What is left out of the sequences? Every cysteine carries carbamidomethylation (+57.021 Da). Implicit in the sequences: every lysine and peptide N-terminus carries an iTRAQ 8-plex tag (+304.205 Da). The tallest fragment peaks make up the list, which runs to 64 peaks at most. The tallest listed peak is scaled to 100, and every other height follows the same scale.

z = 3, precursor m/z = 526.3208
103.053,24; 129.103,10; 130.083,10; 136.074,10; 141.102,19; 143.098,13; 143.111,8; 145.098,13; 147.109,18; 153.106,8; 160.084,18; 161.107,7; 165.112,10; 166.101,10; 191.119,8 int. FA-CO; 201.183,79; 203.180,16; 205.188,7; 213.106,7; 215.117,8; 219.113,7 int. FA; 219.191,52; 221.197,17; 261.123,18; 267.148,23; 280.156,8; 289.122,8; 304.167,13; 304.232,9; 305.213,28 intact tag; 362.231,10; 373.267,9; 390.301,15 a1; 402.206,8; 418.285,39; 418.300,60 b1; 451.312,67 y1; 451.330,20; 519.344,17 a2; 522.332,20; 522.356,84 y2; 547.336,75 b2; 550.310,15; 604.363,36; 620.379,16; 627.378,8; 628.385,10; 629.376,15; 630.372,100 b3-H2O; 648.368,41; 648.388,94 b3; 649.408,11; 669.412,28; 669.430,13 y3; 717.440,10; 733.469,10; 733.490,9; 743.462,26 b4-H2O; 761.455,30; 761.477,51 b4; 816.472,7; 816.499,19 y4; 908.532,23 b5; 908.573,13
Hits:
  LETIFFAK: 99%
Modifications: only the fixed ones
Theoretical neutral mass: 1575.9486 Da
Matched intensity: 46%
Backbone bonds with an ion: 7 of 7
Protein match: Ubiquitin carboxyl-terminal hydrolase isozyme L5 (Uchl5, Q9WUP7)
Residues: 74-81
Neutral mass: 1575.941 Da

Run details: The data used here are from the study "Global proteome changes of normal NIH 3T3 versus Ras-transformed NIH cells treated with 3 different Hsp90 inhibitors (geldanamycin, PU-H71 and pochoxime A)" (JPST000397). The specimen is from Mus musculus. Experimental condition: material: cultured fibroblast cells; time: 24 h treatment; medium: DMEM with 10% fetal bovine serum; mixed in run: normal NIH-3T3 and Ras-transformed NIH-3T3 cells treated with vehicle (DMSO), geldanamycin, PU-H71 or pochoxime A. Cleavage enzyme: trypsin. The instrument in this experiment was TripleTOF 5600.